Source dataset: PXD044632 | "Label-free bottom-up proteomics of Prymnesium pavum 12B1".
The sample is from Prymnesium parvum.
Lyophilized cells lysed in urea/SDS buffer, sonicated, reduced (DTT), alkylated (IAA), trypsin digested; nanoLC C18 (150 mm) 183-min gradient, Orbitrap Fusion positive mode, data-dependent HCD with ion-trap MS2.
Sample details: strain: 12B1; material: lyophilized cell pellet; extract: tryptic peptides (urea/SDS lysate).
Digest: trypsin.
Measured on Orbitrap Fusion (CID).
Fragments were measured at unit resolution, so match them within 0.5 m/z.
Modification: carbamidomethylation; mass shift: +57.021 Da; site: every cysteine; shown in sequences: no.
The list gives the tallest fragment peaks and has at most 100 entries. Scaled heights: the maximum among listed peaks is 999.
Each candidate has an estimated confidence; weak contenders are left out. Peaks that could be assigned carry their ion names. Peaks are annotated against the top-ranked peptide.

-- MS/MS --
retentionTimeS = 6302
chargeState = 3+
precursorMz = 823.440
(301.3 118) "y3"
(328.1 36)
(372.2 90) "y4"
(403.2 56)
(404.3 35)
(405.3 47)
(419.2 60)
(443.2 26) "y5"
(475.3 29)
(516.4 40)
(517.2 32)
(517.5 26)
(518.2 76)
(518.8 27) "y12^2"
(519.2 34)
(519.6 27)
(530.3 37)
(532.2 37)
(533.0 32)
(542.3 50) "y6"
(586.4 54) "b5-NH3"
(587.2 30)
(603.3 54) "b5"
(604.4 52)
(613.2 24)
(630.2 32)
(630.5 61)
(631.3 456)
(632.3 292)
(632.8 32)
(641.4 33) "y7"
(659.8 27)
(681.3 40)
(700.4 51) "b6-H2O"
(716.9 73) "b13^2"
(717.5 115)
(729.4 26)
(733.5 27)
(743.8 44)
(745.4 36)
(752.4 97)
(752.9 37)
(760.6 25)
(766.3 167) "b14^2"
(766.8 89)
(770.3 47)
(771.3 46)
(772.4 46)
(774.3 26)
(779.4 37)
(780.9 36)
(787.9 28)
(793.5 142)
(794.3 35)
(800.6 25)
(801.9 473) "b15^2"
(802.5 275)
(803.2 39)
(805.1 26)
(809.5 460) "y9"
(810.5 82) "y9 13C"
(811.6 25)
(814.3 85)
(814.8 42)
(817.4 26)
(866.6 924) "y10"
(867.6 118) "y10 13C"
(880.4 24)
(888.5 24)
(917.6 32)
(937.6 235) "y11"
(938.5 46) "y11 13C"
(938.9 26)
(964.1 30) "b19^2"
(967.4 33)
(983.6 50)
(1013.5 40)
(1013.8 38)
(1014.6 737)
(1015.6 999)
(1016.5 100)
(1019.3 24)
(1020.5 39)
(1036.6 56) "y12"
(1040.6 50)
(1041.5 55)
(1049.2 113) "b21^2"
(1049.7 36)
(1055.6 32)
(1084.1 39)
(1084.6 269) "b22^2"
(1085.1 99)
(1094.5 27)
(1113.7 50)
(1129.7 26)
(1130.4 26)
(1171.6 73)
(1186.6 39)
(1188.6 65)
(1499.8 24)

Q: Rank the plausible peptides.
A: VKDFLDNPDAFVAVAGPAVVAAPGK
Match confidence: almost certain
Next best: none

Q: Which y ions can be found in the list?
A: y3, y4, y5, y6, y7, y9, y10, y11 and y12.